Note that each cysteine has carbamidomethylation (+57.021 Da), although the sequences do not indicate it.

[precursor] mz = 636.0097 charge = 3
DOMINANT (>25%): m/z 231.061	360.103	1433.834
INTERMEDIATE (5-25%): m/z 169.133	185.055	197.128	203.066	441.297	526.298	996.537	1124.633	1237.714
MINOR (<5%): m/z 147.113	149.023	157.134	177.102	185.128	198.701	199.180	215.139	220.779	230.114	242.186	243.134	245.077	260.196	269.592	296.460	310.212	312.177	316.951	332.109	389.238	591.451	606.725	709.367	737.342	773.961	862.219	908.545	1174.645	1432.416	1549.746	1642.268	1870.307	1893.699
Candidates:
1. DDEIPVLKDELIHELK: very high
Modifications: none
Error: -1.2 ppm
Protein match: Eukaryotic translation initiation factor 5B (Eif5b, Q05D44)
Location: 949-964
Protein's organism: Mus musculus
Observed mass: 1905.007 Da
Assignments: 147.113 (y1); 169.133 (PV-28 internal); 197.128 (PV internal); 203.066 (a2); 215.139 (EI-28 internal); 231.061 (b2); 242.186 (y2-18); 243.134 (EI internal); 245.077 (DE internal); 260.196 (y2); 310.212 (IPV internal); 332.109 (a3); 360.103 (b3); 389.238 (y3); 526.298 (y4); 773.961 (y13^2); 996.537 (y8); 1124.633 (y9); 1237.714 (y10); 1433.834 (y12)

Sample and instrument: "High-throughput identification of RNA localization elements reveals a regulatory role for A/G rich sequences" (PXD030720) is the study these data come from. The sample was sourced from Mus musculus. Digestion enzyme: trypsin. The mass spectrometer used for acquisition was Q Exactive HF. Charge deconvolution was applied to those fragments whose charge was readable.